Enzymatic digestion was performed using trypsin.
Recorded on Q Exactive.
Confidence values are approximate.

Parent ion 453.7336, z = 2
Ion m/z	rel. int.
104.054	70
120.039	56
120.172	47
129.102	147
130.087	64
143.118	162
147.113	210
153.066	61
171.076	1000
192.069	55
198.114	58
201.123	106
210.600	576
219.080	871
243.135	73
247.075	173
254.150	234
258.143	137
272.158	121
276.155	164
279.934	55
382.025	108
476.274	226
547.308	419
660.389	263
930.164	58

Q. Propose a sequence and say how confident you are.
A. DMIASLEK - high

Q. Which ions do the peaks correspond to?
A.
104.054  immonium M
129.102  y1-18
130.087  y1-17
147.113  y1
201.123  int. SL
219.080  a2
243.135  int. LE
247.075  b2
258.143  y2-18
276.155  y2
476.274  y4
547.308  y5
660.389  y6

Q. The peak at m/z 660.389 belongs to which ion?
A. m/z 660.389 is labelled y6, which refers to the last 6 residues (IASLEK), charge 1+.

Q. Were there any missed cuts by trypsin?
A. No site was missed.